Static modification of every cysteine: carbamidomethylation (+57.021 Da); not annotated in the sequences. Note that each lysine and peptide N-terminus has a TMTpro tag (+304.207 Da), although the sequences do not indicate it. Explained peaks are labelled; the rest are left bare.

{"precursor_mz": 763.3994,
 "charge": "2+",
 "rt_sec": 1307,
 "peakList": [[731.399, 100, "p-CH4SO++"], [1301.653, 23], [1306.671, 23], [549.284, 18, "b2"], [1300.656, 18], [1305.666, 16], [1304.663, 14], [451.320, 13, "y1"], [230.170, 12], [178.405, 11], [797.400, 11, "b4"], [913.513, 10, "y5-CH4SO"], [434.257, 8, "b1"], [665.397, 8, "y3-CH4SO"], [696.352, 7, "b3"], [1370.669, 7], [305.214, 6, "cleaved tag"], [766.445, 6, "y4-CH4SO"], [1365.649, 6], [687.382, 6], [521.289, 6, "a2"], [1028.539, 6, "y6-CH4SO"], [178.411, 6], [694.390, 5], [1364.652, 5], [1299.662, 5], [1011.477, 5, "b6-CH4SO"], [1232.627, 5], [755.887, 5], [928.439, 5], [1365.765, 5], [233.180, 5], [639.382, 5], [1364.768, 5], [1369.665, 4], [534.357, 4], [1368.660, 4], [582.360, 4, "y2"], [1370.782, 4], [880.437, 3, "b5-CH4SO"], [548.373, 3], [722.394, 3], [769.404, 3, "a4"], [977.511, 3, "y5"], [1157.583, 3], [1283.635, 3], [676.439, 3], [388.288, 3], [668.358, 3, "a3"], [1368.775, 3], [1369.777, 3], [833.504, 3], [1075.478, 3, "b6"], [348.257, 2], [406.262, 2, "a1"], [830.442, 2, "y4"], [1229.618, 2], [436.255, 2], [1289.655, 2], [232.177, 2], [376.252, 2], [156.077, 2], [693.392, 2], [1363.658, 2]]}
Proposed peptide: EDFTM[Oxidation]MK, 65% or EDFTMM[Oxidation]K, 35%
Protein match: Glycogen [starch] synthase, muscle (GYS1, P13807); Measured neutral mass: 1524.784 Da

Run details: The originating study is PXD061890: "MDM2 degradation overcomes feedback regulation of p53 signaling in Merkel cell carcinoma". This one is from Homo sapiens. Peptides were produced with trypsin as the protease. The instrument was Orbitrap Fusion Lumos, and the fragmentation method was HCD.